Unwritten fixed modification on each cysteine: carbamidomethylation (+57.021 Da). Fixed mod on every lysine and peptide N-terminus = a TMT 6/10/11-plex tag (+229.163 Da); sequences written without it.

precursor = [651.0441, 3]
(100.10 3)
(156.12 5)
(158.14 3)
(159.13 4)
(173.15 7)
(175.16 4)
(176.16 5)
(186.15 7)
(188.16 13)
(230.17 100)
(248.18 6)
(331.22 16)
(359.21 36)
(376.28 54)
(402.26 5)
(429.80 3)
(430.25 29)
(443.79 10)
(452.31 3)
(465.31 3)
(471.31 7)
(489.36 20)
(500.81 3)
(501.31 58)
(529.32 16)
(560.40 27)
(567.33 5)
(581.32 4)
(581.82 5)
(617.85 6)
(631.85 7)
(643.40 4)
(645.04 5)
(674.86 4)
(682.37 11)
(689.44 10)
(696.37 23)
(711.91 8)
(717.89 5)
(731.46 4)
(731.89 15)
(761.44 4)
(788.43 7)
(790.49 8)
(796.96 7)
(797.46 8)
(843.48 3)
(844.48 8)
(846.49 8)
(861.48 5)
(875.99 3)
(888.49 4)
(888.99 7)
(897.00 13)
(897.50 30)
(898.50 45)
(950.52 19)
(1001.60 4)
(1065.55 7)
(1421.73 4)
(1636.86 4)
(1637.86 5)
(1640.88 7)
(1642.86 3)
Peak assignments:
230.17 whole tag
331.22 a(1)
359.21 b(1)
376.28 y(1)
402.26 a(2)
430.25 b(2)
443.79 b(4)++
489.36 y(2)
501.31 b(5)++
529.32 b(3)
560.40 y(3)
581.32 b(6)++
581.82 b(6)++ isotope
631.85 b(7)++
643.40 internal-AVKD
645.04 precursor-H2O+++
689.44 y(4)
696.37 b(8)++
711.91 y(8)++
731.89 b(9)++
761.44 y(9)++
788.43 b(10)++
790.49 y(5)
796.96 y(10)++
797.46 y(10)++ isotope
950.52 y(6)
1001.60 b(5)
1065.55 y(7)
Proposed peptide: EAVKDCTEALK
Probability: 0.99
Modifications: only the fixed ones; Chemical formula: C76[13C]12H150N17[15N]3O26S; Monoisotopic mass: 1950.1064 Da; Precursor mass error: +2.1 ppm; Share of listed intensity explained: 67%; Bond coverage: 10 of 10; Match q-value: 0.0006; Measured neutral mass: 1950.110 Da; Order not shown by the fragments: none

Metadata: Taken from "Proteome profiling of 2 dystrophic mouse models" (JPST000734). Material from Mus musculus was analysed. Sample details: strain: C57BL/6 background; material: tibialis anterior muscle; health: mixed: healthy and Duchenne muscular dystrophy models; time: 80 weeks of age; multiplexed genotypes: wild type, mdx, mdx52 (3 mice each); fraction: IEF fraction 57. Protein digestion was performed with trypsin. Recorded with HCD fragmentation (instrument: Q Exactive).